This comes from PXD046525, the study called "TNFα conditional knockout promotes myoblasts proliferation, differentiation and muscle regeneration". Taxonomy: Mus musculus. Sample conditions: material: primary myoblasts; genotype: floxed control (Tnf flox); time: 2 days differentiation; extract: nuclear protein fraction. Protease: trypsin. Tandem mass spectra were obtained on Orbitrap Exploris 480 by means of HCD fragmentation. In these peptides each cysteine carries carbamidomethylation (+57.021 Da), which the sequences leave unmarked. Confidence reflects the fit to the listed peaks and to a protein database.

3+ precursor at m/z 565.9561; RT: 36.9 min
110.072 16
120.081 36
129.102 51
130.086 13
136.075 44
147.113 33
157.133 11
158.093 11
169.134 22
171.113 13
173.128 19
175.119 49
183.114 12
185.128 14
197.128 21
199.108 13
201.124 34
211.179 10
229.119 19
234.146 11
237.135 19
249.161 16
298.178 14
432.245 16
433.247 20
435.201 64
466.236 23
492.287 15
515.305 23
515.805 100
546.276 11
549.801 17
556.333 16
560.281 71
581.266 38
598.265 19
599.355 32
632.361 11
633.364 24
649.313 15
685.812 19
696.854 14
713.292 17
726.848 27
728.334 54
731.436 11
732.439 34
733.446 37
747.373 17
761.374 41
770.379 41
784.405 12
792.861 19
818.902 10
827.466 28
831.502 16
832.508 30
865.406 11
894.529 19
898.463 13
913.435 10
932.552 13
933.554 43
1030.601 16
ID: RIESLIDRDYMER (confidence 99%)
Modifications: none
Elemental formula: C71H118N22O24S
Cleavages seen: 9 of 12
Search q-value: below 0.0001
Measured neutral mass: 1694.846 Da
Fragment assignments: 175.119 -> y1, 435.201 -> y3, 598.265 -> y4, 713.292 -> y5, 649.313 -> y10(2+), 770.379 -> y12(2+), 599.355 -> b5, 827.466 -> b7, 492.287 -> b8(2+), 549.801 -> b9(2+), 696.854 -> b11(2+), 761.374 -> b12(2+), 158.093 -> y1-NH3, 560.281 -> precursor-NH3(3+), 136.075 -> imm(Y)